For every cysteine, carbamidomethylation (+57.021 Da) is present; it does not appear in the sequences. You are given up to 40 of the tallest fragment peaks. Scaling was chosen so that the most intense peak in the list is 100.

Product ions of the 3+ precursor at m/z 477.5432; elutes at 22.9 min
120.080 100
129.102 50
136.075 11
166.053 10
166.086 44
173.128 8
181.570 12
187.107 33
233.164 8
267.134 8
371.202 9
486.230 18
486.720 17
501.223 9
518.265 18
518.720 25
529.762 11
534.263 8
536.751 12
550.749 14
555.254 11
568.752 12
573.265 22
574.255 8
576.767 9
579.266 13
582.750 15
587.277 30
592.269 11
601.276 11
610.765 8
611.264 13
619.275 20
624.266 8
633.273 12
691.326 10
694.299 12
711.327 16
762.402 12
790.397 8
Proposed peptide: DVRDSM[+15.9949]CRQTF
How sure: 0.99
Runners-up: none found
Modified residues: oxidation on M6; Calculated mass: 1429.6078 Da; Precursor error: -0.0 ppm; Share of listed intensity explained: 50%; Bonds covered: 7 of 10; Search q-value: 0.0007; Protein's organism: Homo sapiens; Residues the ladder does not order: D1-R3, C7-R8
Ions assigned: y1 +F (166.086), y2 +T (267.134), y5 +CRQ (711.327), b3 +DVR (371.202), b4 +D (486.230), b5 +S (573.265), b8²⁺ +M[+15.9949]CR (518.720), b9²⁺ +Q (582.750), b10²⁺ +T (633.273), y4-NH3 (534.263), y5-NH3 (694.299), b5-H2O (555.254), b10-H2O²⁺ (624.266), a2 (187.107), Imm-F (120.080)

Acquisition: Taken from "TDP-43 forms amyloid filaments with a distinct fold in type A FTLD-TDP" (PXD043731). Species of origin: Homo sapiens. The digest was prepared with chymotrypsin. Acquired on Orbitrap Eclipse with HCD.